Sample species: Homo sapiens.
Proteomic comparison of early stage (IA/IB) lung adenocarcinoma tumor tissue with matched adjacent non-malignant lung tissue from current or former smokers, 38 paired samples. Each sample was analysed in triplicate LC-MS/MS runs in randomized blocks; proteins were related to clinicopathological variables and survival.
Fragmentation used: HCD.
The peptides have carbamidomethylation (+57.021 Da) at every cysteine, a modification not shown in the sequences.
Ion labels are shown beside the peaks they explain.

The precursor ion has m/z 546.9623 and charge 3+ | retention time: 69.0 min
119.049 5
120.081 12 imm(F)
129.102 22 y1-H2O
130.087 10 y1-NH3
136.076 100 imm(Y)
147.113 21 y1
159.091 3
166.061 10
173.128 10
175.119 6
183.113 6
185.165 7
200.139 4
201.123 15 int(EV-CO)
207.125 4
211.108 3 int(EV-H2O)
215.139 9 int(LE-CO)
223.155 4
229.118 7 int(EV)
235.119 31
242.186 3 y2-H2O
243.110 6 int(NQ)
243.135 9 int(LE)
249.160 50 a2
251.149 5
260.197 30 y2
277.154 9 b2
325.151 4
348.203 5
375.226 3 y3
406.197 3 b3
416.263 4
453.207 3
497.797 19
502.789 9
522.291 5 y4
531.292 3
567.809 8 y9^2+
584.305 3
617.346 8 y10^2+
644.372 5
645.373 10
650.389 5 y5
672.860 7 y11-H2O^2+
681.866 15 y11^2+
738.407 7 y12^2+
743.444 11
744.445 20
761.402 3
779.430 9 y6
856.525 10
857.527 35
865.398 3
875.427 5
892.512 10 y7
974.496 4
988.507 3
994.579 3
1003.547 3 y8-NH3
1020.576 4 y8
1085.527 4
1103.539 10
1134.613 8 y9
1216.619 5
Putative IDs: {"YLEVNQLEKFDIK": 0.99}
PTMs: none | Calculated monoisotopic mass: 1637.8665 Da | Precursor mass error: -0.9 ppm | Intensity explained: 59% | Cleavages seen: 12 of 12 | Taxon: Homo sapiens | Stretches of unproven order: none